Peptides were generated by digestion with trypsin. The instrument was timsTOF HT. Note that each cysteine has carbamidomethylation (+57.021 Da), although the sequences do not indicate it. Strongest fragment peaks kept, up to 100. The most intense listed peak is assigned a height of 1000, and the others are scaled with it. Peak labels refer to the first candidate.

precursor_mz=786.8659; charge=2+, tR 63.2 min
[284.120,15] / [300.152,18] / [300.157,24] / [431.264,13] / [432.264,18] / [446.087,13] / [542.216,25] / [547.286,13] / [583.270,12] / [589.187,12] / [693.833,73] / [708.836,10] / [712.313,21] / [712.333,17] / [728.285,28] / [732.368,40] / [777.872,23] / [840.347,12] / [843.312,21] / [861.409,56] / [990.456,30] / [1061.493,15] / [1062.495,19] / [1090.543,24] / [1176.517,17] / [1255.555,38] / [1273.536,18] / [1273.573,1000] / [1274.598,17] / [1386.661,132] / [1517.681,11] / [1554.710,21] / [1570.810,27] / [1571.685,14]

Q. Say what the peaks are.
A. 431.264 = y5, 732.368 = y7 +WD, 861.409 = y8 +E, 990.456 = y9 +E, 1061.493 = y10 +A, 1176.517 = y11 +D, 1273.573 = y12 +P, 1386.661 = y13 +L, 693.833 = y13^2+, 300.157 = b3 +DAL, 583.270 = b6 +PDA, 712.313 = b7 +E, 1255.555 = y12-18, 1062.495 = y10 isotope

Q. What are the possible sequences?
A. DALPDAEEWDGVAGK
Confidence: very strong, 99%

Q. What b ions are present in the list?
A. b3, b6 and b7.

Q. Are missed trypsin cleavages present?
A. No site was missed.

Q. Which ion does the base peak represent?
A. m/z 1273.573 = y12; the last 12 residues (PDAEEWDGVAGK), charge 1+.

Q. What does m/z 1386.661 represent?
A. Assignment for m/z 1386.661: y13, i.e. the last 13 residues (LPDAEEWDGVAGK), charge 1+.